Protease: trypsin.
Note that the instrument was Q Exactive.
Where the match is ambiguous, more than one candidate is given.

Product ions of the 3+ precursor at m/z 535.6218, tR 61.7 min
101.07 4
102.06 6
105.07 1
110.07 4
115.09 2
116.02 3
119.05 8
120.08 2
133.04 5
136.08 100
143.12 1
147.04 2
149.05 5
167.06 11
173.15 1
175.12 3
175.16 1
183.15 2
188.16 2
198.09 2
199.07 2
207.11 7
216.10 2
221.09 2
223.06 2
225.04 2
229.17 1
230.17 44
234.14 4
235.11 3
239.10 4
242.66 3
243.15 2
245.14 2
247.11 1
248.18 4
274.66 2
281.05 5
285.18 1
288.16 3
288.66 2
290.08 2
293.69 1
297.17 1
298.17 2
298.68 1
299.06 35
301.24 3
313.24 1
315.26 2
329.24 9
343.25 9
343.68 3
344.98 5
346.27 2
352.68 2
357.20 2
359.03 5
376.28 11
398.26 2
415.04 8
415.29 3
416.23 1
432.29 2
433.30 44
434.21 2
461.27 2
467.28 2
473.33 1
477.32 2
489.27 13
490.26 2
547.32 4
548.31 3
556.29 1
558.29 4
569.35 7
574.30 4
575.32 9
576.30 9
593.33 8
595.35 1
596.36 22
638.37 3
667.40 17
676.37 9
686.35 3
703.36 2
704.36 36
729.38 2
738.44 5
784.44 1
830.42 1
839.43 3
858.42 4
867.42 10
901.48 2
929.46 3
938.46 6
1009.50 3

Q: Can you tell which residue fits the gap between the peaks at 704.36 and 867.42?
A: Difference 163.06, in line with tyrosine (Y) (residue mass 163.06).

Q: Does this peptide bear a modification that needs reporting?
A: Yep: a TMT 6/10/11-plex tag on the N-terminus, carbamidomethylation on C2 and a TMT 6/10/11-plex tag on K10.

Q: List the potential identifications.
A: [TMT6plex]-VC[Carbamidomethyl]SQYAAYGK[TMT6plex]
Confidence: secure, 99%

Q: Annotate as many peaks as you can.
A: Imm-Q 101.07, Imm-C(cam) 133.04, Imm-Y 136.08, SQ-H2O internal 198.09, YA-CO internal 207.11, SQ internal 216.10, cleaved tag 230.17, YA internal 235.11, y3²⁺ 298.68, a1 301.24, b1 329.24, y1 376.28, y2-H2O 415.29, y2 433.30, a2 461.27, b2 489.27, b3-H2O 558.29, b3 576.30, y3 596.36, y4 667.40, a4 676.37, b4-H2O 686.35, b4 704.36, y5 738.44, a5 839.43, b5 867.42, b6 938.46, b7 1009.50

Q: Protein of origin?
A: Vitamin D-binding protein (GC, A0ABI7XRM3), residues 219 to 228.

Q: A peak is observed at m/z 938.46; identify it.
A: Assignment for m/z 938.46: b6, i.e. the first 6 residues (VCSQYA), charge 1+.

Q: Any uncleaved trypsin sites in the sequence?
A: None were missed.

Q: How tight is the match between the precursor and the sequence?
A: The calculated value is m/z 535.6217, and the resulting error is +0.1 ppm.